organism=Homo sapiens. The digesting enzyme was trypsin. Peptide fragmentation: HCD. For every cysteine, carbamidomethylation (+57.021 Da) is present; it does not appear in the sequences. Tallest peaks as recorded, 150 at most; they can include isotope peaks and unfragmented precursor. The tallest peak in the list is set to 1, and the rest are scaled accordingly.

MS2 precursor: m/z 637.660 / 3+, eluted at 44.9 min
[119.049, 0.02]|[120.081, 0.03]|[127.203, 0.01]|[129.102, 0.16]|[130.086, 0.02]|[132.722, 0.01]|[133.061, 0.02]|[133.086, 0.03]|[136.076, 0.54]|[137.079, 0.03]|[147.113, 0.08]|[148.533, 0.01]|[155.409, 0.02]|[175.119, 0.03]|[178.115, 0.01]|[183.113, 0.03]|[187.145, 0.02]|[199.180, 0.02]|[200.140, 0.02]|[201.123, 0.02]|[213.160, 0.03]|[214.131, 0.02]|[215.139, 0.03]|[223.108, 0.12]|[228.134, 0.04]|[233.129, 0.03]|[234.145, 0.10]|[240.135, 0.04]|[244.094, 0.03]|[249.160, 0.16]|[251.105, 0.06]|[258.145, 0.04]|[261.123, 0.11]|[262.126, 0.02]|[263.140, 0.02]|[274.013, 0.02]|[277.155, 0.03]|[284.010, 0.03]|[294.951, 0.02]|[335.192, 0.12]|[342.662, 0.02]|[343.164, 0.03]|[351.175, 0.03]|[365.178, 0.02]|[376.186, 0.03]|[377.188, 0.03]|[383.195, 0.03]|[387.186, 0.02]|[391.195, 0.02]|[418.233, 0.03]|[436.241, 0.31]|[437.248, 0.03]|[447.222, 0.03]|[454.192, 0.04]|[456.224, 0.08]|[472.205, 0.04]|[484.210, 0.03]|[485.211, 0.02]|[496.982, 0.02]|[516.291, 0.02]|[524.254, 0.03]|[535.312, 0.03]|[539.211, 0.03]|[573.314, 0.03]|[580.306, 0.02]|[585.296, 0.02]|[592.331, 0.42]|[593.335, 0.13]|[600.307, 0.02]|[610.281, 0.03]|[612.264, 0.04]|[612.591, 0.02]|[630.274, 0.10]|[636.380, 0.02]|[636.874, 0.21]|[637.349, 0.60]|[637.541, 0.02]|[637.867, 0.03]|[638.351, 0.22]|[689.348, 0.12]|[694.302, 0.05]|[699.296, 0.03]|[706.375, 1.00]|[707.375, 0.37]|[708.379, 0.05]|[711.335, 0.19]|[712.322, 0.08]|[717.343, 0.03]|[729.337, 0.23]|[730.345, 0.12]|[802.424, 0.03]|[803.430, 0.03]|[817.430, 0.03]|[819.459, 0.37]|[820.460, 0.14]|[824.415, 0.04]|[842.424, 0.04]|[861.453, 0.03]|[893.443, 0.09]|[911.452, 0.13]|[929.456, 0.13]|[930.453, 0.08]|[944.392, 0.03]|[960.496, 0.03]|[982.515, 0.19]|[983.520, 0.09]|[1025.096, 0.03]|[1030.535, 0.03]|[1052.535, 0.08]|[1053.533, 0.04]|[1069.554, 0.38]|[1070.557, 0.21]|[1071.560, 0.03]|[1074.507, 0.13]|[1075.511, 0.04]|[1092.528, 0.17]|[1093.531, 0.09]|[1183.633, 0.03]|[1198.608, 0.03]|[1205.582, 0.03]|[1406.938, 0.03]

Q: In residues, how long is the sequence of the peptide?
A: Residues: 17.

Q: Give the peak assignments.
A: 147.113 is y1; 234.145 is y2; 335.192 is y3; 436.241 is y4; 535.312 is y5; 592.331 is y6; 706.375 is y7; 819.459 is y8; 982.515 is y9; 1069.554 is y10; 258.145 is b2; 387.186 is b3; 630.274 is b5; 729.337 is b6; 365.178 is b6++; 842.424 is b7; 929.456 is b8; 1092.528 is b9; 129.102 is y1-H2O; 130.086 is y1-NH3; 418.233 is y4-H2O; 689.348 is y7-NH3; 802.424 is y8-NH3; 1052.535 is y10-NH3; 240.135 is b2-H2O; 484.210 is b4-H2O; 612.264 is b5-H2O; 711.335 is b6-H2O; 712.322 is b6-NH3; 824.415 is b7-H2O; 911.452 is b8-H2O; 456.224 is b8-H2O++; 1074.507 is b9-H2O; 183.113 is internal-LS-H2O; 200.140 is internal-QV-CO; 201.123 is internal-LS; 213.160 is internal-VL; 223.108 is internal-SY-CO; 228.134 is internal-QV; 244.094 is internal-DQ; 249.160 is internal-YI-CO; 251.105 is internal-SY; 277.155 is internal-YI; 343.164 is internal-DQV; 391.195 is internal-YIN; 472.205 is internal-EDQV; 136.076 is Y immonium; 137.079 is Y immonium isotope; 437.248 is y4 isotope; 593.335 is y6 isotope; 707.375 is y7 isotope; 708.379 is y7 2nd isotope; 730.345 is b6 isotope; 820.460 is y8 isotope; 930.453 is b8 isotope; 983.520 is y9 isotope; 1053.533 is y10-NH3 isotope; 1070.557 is y10 isotope; 1071.560 is y10 2nd isotope; 1075.511 is b9-H2O isotope; 1093.531 is b9 isotope

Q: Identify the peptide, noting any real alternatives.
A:
  EKEDQVLSYINGVTTSK (99%)